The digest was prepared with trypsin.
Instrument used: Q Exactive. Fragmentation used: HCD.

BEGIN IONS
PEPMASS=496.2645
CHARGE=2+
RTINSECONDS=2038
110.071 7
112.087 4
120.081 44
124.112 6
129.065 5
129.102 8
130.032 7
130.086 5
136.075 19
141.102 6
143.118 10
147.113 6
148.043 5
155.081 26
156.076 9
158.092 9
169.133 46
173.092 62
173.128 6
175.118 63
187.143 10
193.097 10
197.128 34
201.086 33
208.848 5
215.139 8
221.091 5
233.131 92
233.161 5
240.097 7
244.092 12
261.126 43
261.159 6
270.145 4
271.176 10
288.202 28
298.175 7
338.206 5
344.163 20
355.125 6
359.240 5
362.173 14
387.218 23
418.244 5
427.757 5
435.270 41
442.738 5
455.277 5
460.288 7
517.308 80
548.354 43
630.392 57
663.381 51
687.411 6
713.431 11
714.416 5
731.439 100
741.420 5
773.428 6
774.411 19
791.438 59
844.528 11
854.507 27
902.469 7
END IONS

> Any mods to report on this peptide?
No, there is none to report.

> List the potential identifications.
AEQDLFLR (prob. 0.99)

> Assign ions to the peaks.
175.118 y(1) | 173.092 a(2) | 791.438 y(6) | 663.381 y(5) | 120.081 imm F | 548.354 y(4) | 435.270 y(3) | 201.086 b(2) | 288.202 y(2) | 387.218 y(6)-H2O(2+) | 774.411 y(6)-NH3 | 271.176 y(2)-NH3 | 158.092 y(1)-NH3 | 902.469 y(7)-H2O | 773.428 y(6)-H2O | 418.244 y(3)-NH3 | 112.087 imm R-NH3